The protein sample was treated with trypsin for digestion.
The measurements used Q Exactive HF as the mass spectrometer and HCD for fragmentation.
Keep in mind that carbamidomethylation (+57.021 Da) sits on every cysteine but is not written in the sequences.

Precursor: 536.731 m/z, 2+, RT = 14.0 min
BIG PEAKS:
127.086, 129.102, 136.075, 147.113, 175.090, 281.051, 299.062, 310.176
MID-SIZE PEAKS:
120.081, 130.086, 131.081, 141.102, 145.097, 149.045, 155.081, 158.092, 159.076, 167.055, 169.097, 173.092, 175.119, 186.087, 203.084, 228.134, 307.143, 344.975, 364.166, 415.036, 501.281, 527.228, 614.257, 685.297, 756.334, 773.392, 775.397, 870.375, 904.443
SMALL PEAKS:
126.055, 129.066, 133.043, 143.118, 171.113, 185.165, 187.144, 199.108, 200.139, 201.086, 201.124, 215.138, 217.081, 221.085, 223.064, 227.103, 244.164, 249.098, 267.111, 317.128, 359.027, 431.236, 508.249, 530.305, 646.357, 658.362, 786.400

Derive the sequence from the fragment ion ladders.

Given a precursor m/z of 536.731 and a charge of 2+, the neutral mass equals 1071.447 Da.

y series, C-terminal residue first, counted from water plus a proton (19.018):
y1 147.113: +128.095 = K
y2 307.143: +160.030 = C(+57.02)
y3 364.166: +57.023 = G
y4 527.228: +163.062 = Y
y5 614.257: +87.029 = S
y6 685.297: +71.040 = A
y7 756.334: +71.037 = A
y8 870.375: +114.041 = N
Step from the last y ion to MH+: 202.08 = a gap consistent with A + M, or T + T

The b ions, taken from the N-terminus, build up from a proton (1.007):
b2 203.084: +202.077 = a gap consistent with A + M, or D + S, or T + T
b3 317.128: +114.044 = N

Together the steps give {202.077}NAASYGCK, with each open stretch written as its mass.

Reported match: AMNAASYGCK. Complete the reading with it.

Gap 202.077 -> AM (202.078)
The peptide's calculated mass is 1071.448 Da.

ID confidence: 99%
Annotated peaks: [(129.10, "y1-H2O"), (130.09, "y1-NH3"), (133.04, "imm. C(cam)"), (136.08, "imm. Y"), (147.11, "y1"), (175.09, "a2"), (203.08, "b2"), (307.14, "y2"), (317.13, "b3"), (364.17, "y3"), (527.23, "y4"), (614.26, "y5"), (685.30, "y6"), (756.33, "y7"), (870.38, "y8")]